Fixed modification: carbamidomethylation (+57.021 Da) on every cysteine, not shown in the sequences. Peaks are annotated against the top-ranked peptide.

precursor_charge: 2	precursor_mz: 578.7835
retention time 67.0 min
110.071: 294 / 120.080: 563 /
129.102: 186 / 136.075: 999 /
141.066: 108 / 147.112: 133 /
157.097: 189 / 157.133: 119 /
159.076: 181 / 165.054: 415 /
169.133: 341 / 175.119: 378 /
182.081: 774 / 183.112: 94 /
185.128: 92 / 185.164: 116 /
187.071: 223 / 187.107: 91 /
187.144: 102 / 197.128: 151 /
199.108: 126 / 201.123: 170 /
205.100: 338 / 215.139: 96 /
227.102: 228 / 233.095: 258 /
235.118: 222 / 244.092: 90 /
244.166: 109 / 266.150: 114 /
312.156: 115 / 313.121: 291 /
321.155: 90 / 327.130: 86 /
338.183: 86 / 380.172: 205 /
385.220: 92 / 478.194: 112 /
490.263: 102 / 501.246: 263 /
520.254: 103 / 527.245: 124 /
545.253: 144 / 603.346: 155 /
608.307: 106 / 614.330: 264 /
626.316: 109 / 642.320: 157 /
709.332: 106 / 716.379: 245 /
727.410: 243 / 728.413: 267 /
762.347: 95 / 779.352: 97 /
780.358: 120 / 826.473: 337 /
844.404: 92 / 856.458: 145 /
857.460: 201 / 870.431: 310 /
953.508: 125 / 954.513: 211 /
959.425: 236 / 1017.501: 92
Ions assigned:
y1 +Y	182.08
y2 +M	313.12
b2 +GE	187.07
b3 +G	244.09
b6 +TLS	545.25
b4-H2O	327.13
b6-H2O	527.25
b7-H2O	626.32
a2	159.08
Y immonium	136.08
Possible sequences:
  GEGTLSVVTMY - very strong
PTMs: none
Share of listed intensity explained: 24%
Species: Zalophus californianus
Peptide ends: one end was not made by the enzyme

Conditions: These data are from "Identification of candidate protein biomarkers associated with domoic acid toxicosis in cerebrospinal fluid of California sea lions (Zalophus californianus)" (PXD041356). Derived from Zalophus californianus. Sample details: material: cerebrospinal fluid; setting: stranded animals in rehabilitation, collected post-mortem. Protein digestion was performed with trypsin. The instrument was Orbitrap Fusion Lumos.